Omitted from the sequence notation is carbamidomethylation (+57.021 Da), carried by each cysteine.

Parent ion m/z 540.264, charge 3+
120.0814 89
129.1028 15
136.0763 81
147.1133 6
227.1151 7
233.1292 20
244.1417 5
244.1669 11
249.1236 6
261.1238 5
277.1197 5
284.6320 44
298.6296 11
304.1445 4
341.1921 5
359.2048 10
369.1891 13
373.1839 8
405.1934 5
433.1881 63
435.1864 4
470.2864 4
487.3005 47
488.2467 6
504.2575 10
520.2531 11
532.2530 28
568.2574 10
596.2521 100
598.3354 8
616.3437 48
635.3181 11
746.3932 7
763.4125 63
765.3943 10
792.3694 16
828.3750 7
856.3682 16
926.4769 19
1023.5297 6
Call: RM[+15.9949]EYPYFESRPK
Reliability: confident, 99%
Other possibilities: none
Modifications: oxidation on M2; Elemental formula: C73H107N19O21S; Calculated monoisotopic mass: 1617.7610 Da; Protein match: Nitrite oxidoreductase subunit B (narH, Q1PZD5); Residues: 12-23; Order not fixed by the main ion series: R1-M2, S9-R10
Peak annotations: 147.11 y1, 244.17 y2, 487.30 y4, 616.34 y5, 763.41 y6, 926.48 y7, 1023.53 y8, 304.14 b2, 433.19 b3, 596.25 b4, 298.63 b4++, 856.37 b6, 129.10 y1-H2O, 598.34 y5-H2O, 746.39 y6-NH3, 369.19 b3-CH4SO, 532.25 b4-CH4SO, 792.37 b6-CH4SO, 405.19 a3, 568.26 a4, 828.38 a6, 233.13 YP-CO internal, 244.14 SR internal, 249.12 FE-CO internal, 261.12 YP internal, 277.12 FE internal, 341.19 SRP internal, 373.18 ESR internal, 520.25 FESR internal, 120.08 immonium F, 136.08 immonium Y

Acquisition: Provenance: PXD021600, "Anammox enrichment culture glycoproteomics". The study's record names Candidatus Kuenenia stuttgartensis and Candidatus Brocadia sapporoensis. Recorded for this sample: material: enrichment culture biomass. Cleavage enzyme: trypsin. Acquisition: HCD on Q Exactive.